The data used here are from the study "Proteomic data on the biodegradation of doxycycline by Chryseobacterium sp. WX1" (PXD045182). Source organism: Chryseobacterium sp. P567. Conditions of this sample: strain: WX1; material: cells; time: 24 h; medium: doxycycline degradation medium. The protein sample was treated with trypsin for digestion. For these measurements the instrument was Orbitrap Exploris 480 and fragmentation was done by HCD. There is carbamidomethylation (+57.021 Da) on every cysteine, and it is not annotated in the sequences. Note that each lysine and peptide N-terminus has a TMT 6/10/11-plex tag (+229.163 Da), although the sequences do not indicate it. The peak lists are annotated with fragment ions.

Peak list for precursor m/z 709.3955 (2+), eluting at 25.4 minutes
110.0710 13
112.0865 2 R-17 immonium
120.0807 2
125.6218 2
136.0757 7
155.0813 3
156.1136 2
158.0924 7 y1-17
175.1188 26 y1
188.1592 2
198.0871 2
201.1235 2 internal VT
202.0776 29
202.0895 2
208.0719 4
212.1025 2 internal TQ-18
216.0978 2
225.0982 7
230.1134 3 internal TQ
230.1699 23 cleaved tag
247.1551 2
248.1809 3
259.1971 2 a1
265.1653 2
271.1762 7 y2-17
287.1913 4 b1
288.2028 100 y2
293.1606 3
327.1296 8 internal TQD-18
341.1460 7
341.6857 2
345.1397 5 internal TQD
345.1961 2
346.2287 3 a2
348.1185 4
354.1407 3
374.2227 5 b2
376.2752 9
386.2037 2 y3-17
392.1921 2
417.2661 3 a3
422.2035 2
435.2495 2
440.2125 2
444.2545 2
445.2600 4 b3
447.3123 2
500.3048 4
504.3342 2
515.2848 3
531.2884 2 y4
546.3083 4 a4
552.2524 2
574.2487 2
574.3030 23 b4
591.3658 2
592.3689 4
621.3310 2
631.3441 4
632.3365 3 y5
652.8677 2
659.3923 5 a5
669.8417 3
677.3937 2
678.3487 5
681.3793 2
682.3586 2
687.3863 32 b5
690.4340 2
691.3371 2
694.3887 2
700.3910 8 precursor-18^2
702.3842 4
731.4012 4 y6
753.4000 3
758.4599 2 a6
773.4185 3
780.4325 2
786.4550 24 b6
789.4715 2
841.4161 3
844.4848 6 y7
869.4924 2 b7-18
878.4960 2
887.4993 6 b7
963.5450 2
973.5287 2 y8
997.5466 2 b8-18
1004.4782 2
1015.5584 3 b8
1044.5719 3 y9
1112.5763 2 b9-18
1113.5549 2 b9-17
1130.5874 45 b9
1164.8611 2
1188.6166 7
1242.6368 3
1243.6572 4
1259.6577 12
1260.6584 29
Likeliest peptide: GSAEIVTQDLR
P(correct): 0.99
Mass error: -0.8 ppm
Matched intensity: 61%
Cleavages seen: 10 of 10
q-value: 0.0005
Observed mass: 1416.776 Da